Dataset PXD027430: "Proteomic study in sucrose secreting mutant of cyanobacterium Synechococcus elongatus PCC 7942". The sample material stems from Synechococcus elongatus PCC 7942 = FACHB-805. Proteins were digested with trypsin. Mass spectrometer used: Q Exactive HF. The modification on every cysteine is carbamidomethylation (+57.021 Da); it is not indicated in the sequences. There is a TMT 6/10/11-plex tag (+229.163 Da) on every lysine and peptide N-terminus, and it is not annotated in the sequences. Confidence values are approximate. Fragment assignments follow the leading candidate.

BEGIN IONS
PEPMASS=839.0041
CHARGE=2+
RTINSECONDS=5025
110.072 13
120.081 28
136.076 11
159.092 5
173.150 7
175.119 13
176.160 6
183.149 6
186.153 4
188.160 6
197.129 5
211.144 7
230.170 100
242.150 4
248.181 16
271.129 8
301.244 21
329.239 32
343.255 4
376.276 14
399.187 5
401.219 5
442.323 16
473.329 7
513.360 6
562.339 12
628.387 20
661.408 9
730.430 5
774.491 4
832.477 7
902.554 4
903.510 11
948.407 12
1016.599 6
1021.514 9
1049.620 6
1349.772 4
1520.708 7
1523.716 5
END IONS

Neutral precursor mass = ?
Mass (neutral) 1675.994 Da, computed as (m/z − 1.00728) × 2.

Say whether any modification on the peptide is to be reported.
No, nothing to report.

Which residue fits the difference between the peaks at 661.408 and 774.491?
They sit 113.083 apart, and that matches leucine or isoleucine (L/I) (residue mass 113.084).

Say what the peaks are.
562.339 (y3); 661.408 (y4); 774.491 (y5); 902.554 (y7); 1049.620 (y8); 329.239 (b1); 442.323 (b2); 513.360 (b3); 628.387 (b4); 832.477 (b6); 903.510 (b7); 1016.599 (b8); 301.244 (a1); 242.150 (GAI internal); 120.081 (F immonium); 230.170 (whole tag)

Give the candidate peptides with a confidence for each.
VLADFGAIVKGE
Confidence in the match: 0.99

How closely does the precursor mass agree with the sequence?
The theoretical m/z is 839.0030, which gives an error of +1.3 ppm.